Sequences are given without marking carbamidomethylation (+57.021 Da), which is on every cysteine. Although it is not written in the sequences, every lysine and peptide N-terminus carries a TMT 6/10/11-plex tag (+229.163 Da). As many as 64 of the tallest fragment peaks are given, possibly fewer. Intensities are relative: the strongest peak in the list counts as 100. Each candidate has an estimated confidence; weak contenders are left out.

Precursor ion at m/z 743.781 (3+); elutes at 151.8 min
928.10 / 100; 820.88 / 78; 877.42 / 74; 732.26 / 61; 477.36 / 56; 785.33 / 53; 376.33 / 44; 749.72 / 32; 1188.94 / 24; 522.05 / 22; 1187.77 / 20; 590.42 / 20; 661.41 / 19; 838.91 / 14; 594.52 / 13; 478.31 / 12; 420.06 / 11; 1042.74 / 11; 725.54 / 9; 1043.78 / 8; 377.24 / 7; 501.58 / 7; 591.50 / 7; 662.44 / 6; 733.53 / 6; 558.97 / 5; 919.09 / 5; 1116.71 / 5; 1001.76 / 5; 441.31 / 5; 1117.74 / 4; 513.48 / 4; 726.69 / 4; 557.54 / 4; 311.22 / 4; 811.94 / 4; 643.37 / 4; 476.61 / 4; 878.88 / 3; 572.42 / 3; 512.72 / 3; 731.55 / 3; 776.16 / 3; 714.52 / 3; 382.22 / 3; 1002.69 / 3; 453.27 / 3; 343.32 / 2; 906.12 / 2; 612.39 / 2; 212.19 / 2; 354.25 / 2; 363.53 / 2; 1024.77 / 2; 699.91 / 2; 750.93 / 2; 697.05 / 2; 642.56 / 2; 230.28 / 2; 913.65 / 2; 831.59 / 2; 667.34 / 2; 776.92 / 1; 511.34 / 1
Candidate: LPATLLYDAPNVAALTK
Estimated confidence: 99%
Alternative assignments: none
Mods: only the fixed ones | Molecular formula: C98[13C]8H175N21[15N]2O28 | Monoisotopic mass: 2228.3186 Da | Cleavages seen: 13 of 16 | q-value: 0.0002 | Species: Paratrimastix pyriformis | Measured neutral mass: 2228.321 Da | Residues whose order the peaks leave open: P2-T4, P10-N11
Peaks accounted for:
928.10 / 100 <?>; 820.88 / 78 <b14++>; 877.42 / 74 <b15++>; 732.26 / 61 <?>; 477.36 / 56 <y2>; 785.33 / 53 <b13++>; 376.33 / 44 <y1>; 749.72 / 32 <b12++>; 1188.94 / 24 <?>; 522.05 / 22 <y8++>; 1187.77 / 20 <b9>; 590.42 / 20 <y3>; 661.41 / 19 <y4>; 838.91 / 14 <?>; 594.52 / 13 <b9++ or b4-H2O>; 478.31 / 12 <y2 M+1>; 420.06 / 11 <b6++>; 1042.74 / 11 <y8>; 725.54 / 9 <b5>; 1043.78 / 8 <y8 M+1>; 377.24 / 7 <y1 M+1>; 501.58 / 7 <?>; 591.50 / 7 <y3 M+1>; 662.44 / 6 <y4 M+1>; 733.53 / 6 <?>; 558.97 / 5 <b8++>; 919.09 / 5 <?>; 1116.71 / 5 <b8>; 1001.76 / 5 <b7>; 441.31 / 5 <?>; 1117.74 / 4 <?>; 513.48 / 4 <?>; 726.69 / 4 <b5 M+1>; 557.54 / 4 <y9++>; 311.22 / 4 <?>; 811.94 / 4 <?>; 643.37 / 4 <?>; 476.61 / 4 <?>; 878.88 / 3 <?>; 572.42 / 3 <y3-H2O>; 512.72 / 3 <?>; 731.55 / 3 <?>; 776.16 / 3 <b13-H2O++>; 714.52 / 3 <y5-H2O>; 382.22 / 3 <?>; 1002.69 / 3 <b7 M+1>; 453.27 / 3 <?>; 343.32 / 2 <b1>; 906.12 / 2 <?>; 612.39 / 2 <b4>; 212.19 / 2 <?>; 354.25 / 2 <?>; 363.53 / 2 <?>; 1024.77 / 2 <?>; 699.91 / 2 <?>; 750.93 / 2 <?>; 697.05 / 2 <?>; 642.56 / 2 <?>; 230.28 / 2 <?>; 913.65 / 2 <?>; 831.59 / 2 <y6>; 667.34 / 2 <?>; 776.92 / 1 <?>; 511.34 / 1 <?>

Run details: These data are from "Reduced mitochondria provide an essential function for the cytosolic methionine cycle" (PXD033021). Source organism: Paratrimastix pyriformis. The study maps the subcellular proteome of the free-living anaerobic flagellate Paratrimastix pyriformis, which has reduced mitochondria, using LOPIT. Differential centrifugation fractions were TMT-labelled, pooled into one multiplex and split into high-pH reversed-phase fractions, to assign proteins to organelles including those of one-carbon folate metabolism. Experimental condition: material: cells; tmt channels: differential centrifugation subcellular fractions (LOPIT). Enzyme: trypsin. Spectra were acquired by CID fragmentation; the instrument was Orbitrap Fusion. The fragment scans are low resolution (about ±0.5 m/z).